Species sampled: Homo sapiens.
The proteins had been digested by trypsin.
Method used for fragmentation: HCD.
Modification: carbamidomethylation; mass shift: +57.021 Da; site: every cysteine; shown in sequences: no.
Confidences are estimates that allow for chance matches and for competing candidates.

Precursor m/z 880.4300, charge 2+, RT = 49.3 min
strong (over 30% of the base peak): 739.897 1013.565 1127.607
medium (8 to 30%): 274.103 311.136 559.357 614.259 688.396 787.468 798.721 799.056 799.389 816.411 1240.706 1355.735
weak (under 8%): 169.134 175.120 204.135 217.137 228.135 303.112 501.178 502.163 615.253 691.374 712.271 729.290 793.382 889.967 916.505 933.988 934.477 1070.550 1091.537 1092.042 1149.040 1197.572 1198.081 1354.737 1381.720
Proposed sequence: ESGMNLNPEVEGTLIR via the M+1 peak
Confidence: tentative
Runners-up: ESGMN[Deamidated]LNPEVEGTLIR - doubtful
From protein: Ribosome-recycling factor, mitochondrial (MRRF, Q96E11)
Observed mass: 1758.845 Da (M+1 peak)
Ions assigned, assuming the first: y1 (175.120); int(NL) (228.135); b3 (274.103); int(GMN) (303.112); b5-H2O (501.178); b5-NH3 (502.163); y5 (559.357); b6-H2O (614.259); y6 (688.396); b7-NH3 (729.290); y7 (787.468); y8 (916.505); y9 (1013.565); y10 (1127.607); y12 (1354.737); y12 M+1 (1355.735)